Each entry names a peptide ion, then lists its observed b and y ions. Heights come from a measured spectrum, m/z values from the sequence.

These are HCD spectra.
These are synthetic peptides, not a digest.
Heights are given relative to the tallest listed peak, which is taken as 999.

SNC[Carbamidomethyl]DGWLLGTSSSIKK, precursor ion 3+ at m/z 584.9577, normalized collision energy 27
147.113,70 (y1)
202.082,309 (b2)
275.208,36 (y2)
325.198,10 (y6++)
362.113,65 (b3)
375.721,46 (y7++)
404.232,146 (y8++)
460.774,214 (y9++)
475.324,35 (y4)
477.140,18 (b4)
517.316,162 (y10++)
562.356,66 (y5)
610.356,66 (y11++)
638.867,358 (y12++)
649.388,126 (y6)
696.380,365 (y13++)
720.241,112 (b6)
750.436,104 (y7)
776.395,999 (y14++)
807.457,620 (y8)
920.541,277 (y9)
1033.625,84 (y10)

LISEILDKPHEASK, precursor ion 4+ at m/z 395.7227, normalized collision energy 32
147.113,115 (y1)
227.175,160 (b2)
234.145,130 (y2)
286.145,27 (y5++)
305.182,133 (y3)
314.207,20 (b3)
334.672,98 (y6++)
398.719,176 (y7++)
434.225,171 (y4)
443.250,70 (b4)
451.905,16 (y12+++)
456.233,187 (y8++)
512.775,392 (y9++)
569.317,195 (y10++)
571.283,152 (y5)
633.838,52 (y11++)
668.336,999 (y6)
677.354,122 (y12++)
796.431,149 (y7)
911.458,258 (y8)
1024.542,115 (y9)
1137.626,18 (y10)

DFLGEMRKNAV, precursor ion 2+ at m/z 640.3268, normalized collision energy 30
118.086,30 (y1)
189.123,43 (y2)
263.103,734 (b2)
303.166,23 (y3)
359.705,16 (y6++)
376.187,106 (b3)
424.226,22 (y7++)
431.261,39 (y4)
433.208,54 (b4)
452.737,253 (y8++)
489.247,9 (b8++)
509.279,639 (y9++)
546.269,145 (b9++)
562.251,30 (b5)
581.787,186 (b10++)
582.813,359 (y10++)
587.362,58 (y5)
718.403,227 (y6)
847.445,133 (y7)
849.392,31 (b7)
904.467,999 (y8)
977.487,77 (b8)
1017.551,343 (y9)
1091.530,21 (b9)

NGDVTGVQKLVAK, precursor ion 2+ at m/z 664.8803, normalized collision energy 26
147.113,212 (y1)
172.072,407 (b2)
218.150,509 (y2)
287.099,816 (b3)
317.218,163 (y3)
386.167,273 (b4)
421.777,15 (y8++)
430.302,120 (y4)
450.233,26 (b9++)
472.300,109 (y9++)
487.215,112 (b5)
506.775,44 (b10++)
521.835,387 (y10++)
544.236,50 (b6)
556.309,30 (b11++)
558.397,104 (y5)
579.348,223 (y11++)
591.828,24 (b12++)
607.859,312 (y12++)
643.305,89 (b7)
686.456,246 (y6)
771.363,48 (b8)
785.524,108 (y7)
842.546,576 (y8)
899.458,46 (b9)
943.594,999 (y9)
1012.542,161 (b10)
1042.662,209 (y10)
1111.611,315 (b11)
1157.689,61 (y11)
1182.648,138 (b12)

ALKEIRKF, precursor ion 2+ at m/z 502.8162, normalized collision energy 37
166.086,29 (y1)
185.128,76 (b2)
294.181,46 (y2)
313.223,15 (b3)
410.756,302 (y6++)
420.277,21 (b7++)
442.266,51 (b4)
450.282,81 (y3)
467.298,110 (y7++)
563.366,480 (y4)
692.409,999 (y5)
711.451,12 (b6)
820.504,763 (y6)
839.546,9 (b7)
933.588,36 (y7)

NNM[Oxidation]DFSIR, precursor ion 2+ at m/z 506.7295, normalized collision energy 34
175.119,452 (y1)
229.093,218 (b2)
288.203,237 (y2)
375.235,933 (y3)
376.129,41 (b3)
392.687,63 (y6++)
449.708,59 (y7++)
491.155,23 (b4)
522.303,867 (y4)
637.330,999 (y5)
784.366,336 (y6)
898.409,37 (y7)

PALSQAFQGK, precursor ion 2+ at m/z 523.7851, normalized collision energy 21
147.113,137 (y1)
169.097,999 (b2)
204.134,262 (y2)
282.181,613 (b3)
332.193,134 (y3)
369.213,204 (b4)
439.740,89 (y8++)
475.259,84 (y9++)
479.261,285 (y4)
497.272,210 (b5)
550.298,360 (y5)
568.309,175 (b6)
678.357,303 (y6)
715.377,78 (b7)
765.389,729 (y7)
843.436,158 (b8)
878.473,936 (y8)
900.457,67 (b9)
949.510,339 (y9)